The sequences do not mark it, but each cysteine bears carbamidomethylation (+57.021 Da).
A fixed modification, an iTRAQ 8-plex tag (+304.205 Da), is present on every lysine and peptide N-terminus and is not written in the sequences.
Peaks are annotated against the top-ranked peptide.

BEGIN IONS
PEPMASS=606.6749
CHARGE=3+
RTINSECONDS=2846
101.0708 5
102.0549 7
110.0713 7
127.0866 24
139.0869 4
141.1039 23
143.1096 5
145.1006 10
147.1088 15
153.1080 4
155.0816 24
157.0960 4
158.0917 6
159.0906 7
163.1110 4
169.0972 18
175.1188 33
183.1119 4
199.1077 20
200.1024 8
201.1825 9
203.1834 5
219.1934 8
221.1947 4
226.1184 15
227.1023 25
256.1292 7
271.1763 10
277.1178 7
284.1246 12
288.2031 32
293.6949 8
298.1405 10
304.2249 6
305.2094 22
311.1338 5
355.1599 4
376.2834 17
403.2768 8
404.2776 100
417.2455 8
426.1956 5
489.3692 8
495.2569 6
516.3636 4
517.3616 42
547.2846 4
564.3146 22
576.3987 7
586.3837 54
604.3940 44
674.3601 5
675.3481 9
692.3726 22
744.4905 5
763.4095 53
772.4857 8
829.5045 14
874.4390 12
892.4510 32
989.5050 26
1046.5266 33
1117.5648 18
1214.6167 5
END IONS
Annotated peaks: y(1) +R = 175.1188; y(2) +L = 288.2031; y(3) +E = 417.2455; y(4) +F = 564.3146; y(5) +Q = 692.3726; y(6) +A = 763.4095; y(7) +E = 892.4510; y(8) +P = 989.5050; y(8)²⁺ = 495.2569; y(9) +G = 1046.5266; y(10) +A = 1117.5648; y(11) +P = 1214.6167; b(1) +V = 404.2776; b(2) +L = 517.3616; b(3) +S = 604.3940; b(5) +PA = 772.4857; b(6) +G = 829.5045; y(1)-NH3 = 158.0917; y(2)-NH3 = 271.1763; y(4)-NH3 = 547.2846; y(5)-H2O = 674.3601; y(5)-NH3 = 675.3481; y(7)-H2O = 874.4390; b(3)-H2O = 586.3837; a(1) = 376.2834; a(2) = 489.3692; a(3) = 576.3987; a(5) = 744.4905; int GP-CO = 127.0866; int PA-CO = 141.1039; int GP = 155.0816; int PA = 169.0972; int PE-CO = 199.1077; int AQ = 200.1024; int PAG = 226.1184; int PE = 227.1023; int SPA = 256.1292; int FE = 277.1178; int GPE = 284.1246; int PEA = 298.1405; int AGPE = 355.1599; int PEAQ = 426.1956; immonium Q = 101.0708; immonium E = 102.0549
Peptide call: VLSPAGPEAQFELR - 0.99
Modifications: only the fixed ones | Elemental formula: C75[13C]7H132N21[15N]O24 | Calculated monoisotopic mass: 1816.9990 Da | Precursor mass error: +2.1 ppm | Cleavages seen: 13 of 13 | Order not fixed by the main ion series: none

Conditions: Sampled organism(s): Capra hircus. Sample conditions: strain: Anhui white goat; material: ovary; itraq mix: prepubertal and pubertal ovaries. The protease here was trypsin. The mass spectrometer used for acquisition was Q Exactive HF.